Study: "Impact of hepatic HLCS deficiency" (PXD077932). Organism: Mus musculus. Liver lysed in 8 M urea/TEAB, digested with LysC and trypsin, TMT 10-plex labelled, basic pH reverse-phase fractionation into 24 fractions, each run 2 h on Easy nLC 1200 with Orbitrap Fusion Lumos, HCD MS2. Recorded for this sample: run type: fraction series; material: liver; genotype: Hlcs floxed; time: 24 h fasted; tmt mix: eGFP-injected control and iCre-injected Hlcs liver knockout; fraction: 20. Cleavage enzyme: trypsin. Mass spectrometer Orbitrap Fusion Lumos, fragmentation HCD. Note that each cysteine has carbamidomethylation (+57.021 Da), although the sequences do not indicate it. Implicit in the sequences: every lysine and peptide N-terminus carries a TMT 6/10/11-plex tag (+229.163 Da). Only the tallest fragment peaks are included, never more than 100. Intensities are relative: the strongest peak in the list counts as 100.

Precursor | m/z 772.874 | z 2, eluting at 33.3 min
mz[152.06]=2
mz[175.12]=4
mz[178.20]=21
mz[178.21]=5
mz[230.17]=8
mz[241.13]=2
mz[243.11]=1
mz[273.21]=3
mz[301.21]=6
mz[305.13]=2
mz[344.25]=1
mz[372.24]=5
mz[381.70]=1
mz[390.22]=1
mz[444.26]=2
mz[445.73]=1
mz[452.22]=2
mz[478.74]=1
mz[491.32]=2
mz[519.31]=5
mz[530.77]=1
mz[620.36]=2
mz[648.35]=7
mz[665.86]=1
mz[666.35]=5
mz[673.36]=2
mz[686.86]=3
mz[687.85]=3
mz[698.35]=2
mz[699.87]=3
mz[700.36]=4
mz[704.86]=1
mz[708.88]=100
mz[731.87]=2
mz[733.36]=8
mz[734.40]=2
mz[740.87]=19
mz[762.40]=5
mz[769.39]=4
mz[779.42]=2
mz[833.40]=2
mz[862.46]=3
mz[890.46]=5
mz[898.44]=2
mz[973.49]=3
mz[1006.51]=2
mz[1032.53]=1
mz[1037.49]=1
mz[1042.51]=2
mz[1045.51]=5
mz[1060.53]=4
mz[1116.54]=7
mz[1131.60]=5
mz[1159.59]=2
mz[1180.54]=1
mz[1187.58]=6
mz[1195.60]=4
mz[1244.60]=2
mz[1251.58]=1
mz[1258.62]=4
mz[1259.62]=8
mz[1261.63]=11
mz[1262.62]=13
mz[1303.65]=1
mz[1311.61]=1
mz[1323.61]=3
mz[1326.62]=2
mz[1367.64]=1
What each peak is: 175.12 [y1] | 301.21 [b1] | 372.24 [b2] | 519.31 [b3] | 648.35 [b4] | 762.40 [b5] | 890.46 [b6] | 1037.49 [b7] | 305.13 [y2-NH3] | 444.26 [y4-CH4SO] | 833.40 [y7-CH4SO] | 1180.54 [y10-CH4SO] | 973.49 [b7-CH4SO] | 1060.53 [b8-CH4SO] | 1159.59 [b9-CH4SO] | 273.21 [a1] | 344.25 [a2] | 491.32 [a3] | 620.36 [a4] | 734.40 [a5] | 862.46 [a6] | 740.87 [precursor-CH4SO++] | 230.17 [whole tag]
Possible sequences:
#1 AAFENQM[+15.9949]SVM[+15.9949]R | 90%
Molecular formula: C61[13C]4H106N17[15N]O21S2 | Explained intensity: 27% | Precursor neutral mass: 1543.733 Da